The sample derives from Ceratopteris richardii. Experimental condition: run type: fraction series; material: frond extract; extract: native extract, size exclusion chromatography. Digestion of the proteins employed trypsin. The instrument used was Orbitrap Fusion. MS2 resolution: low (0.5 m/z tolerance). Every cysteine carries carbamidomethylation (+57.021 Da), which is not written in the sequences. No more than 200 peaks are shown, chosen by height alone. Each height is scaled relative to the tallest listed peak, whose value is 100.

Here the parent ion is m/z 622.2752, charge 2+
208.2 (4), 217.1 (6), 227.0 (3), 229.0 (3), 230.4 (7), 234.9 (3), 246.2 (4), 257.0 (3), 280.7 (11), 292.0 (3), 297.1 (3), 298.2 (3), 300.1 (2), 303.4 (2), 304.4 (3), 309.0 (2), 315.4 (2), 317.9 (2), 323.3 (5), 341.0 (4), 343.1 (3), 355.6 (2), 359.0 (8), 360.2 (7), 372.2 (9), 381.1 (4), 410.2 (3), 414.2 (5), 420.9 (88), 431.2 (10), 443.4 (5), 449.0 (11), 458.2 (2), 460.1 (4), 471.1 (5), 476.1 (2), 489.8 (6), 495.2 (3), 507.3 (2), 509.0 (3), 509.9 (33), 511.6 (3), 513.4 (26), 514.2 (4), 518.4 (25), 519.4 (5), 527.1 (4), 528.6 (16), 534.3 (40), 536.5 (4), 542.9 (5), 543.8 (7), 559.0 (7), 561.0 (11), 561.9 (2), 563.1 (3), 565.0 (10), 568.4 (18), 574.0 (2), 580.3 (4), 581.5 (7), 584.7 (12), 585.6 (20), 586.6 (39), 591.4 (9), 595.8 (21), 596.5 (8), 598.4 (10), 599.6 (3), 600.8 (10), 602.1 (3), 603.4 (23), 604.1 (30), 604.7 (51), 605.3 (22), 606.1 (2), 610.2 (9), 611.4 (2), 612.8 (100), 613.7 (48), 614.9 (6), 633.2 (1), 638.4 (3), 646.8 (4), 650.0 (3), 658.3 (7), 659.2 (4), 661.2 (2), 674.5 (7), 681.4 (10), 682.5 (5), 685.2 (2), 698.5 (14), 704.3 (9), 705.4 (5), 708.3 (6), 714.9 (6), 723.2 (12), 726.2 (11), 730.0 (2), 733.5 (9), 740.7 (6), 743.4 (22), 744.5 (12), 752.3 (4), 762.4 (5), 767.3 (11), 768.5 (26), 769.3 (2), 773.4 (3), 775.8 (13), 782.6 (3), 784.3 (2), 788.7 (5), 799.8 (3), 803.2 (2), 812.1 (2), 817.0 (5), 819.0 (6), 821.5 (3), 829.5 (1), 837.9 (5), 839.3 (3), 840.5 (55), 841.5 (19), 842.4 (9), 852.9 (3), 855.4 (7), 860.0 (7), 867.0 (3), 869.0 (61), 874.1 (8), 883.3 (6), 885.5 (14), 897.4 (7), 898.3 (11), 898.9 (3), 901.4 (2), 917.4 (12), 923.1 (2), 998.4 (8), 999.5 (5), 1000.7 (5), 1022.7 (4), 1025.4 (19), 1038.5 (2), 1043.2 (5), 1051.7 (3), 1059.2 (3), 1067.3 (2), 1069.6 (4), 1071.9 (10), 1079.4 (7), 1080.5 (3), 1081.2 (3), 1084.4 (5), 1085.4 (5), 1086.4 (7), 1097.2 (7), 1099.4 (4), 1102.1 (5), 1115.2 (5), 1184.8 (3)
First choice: ASSDDSYSANVK
Chance of being right: 90%
Close rivals: -
Modified residues: none | Monoisotopic mass: 1242.5364 Da | Mass error: -0.5 ppm | Bonds covered: 7 of 11 | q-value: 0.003 | Protein match: Uncharacterized protein (KP509_13G045000, A0A8T2TD74) | Protein positions: 93-104 | Observed mass: 1242.536 Da | Specificity: one end was not made by the enzyme | Order not fixed by the main ion series: S2-D4, N10-K12
Interpreted peaks:
360.2	y3
431.2	y4
458.2	b5-H2O
518.4	y5
519.4	y5 iso1
586.6	y11++
612.8	p-H2O++
681.4	y6
682.5	y6 iso1
708.3	b7-H2O
726.2	b7
768.5	y7
769.3	y7 iso1
883.3	y8
1079.4	b11-H2O